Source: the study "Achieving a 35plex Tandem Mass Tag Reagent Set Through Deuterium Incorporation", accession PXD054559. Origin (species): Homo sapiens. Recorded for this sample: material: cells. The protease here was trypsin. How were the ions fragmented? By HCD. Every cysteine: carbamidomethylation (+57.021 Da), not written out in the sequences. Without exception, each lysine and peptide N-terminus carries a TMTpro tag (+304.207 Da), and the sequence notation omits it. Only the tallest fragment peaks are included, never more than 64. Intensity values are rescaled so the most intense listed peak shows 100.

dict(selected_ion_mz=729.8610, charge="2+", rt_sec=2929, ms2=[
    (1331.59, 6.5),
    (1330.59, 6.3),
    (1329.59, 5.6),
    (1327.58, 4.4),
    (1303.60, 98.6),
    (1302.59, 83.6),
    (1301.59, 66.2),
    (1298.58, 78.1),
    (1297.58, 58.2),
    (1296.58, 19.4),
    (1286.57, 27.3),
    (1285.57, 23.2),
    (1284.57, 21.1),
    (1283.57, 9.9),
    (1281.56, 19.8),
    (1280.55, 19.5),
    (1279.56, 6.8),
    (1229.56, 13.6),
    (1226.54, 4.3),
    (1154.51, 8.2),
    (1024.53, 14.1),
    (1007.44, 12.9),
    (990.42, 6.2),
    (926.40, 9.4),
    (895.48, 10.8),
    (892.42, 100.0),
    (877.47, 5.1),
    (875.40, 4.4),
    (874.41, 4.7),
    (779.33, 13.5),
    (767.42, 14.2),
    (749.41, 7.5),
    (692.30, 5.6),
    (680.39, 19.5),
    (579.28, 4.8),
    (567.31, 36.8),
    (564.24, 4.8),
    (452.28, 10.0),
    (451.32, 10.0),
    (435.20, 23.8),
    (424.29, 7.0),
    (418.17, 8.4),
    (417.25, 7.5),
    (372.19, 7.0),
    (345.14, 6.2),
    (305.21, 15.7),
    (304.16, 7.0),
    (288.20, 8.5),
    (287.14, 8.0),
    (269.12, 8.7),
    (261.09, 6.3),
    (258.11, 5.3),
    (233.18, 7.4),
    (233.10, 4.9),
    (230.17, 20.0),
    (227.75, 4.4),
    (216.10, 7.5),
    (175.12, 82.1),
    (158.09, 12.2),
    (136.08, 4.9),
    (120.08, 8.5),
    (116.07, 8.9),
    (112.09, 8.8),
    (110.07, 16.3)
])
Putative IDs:
1. FDLSQEMER (90%)
Elemental formula: C56[13C]7H100N14[15N]2O21S | Monoisotopic mass: 1457.7145 Da | Error: -4.8 ppm | Cleavages seen: 8 of 8 | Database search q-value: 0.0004 | Source protein: Ankyrin repeat domain-containing protein 13A (ANKRD13A, Q8IZ07)
Fragment matches: 175.12 -> y1, 304.16 -> y2, 435.20 -> y3, 564.24 -> y4, 692.30 -> y5, 779.33 -> y6, 892.42 -> y7, 1007.44 -> y8, 452.28 -> b1, 567.31 -> b2, 680.39 -> b3, 767.42 -> b4, 895.48 -> b5, 1024.53 -> b6, 158.09 -> y1-NH3, 287.14 -> y2-NH3, 418.17 -> y3-NH3, 874.41 -> y7-H2O, 875.40 -> y7-NH3, 990.42 -> y8-NH3, 749.41 -> b4-H2O, 877.47 -> b5-H2O, 424.29 -> a1, 345.14 -> int SQE, 112.09 -> immonium R-NH3, 120.08 -> immonium F, 305.21 -> cleaved tag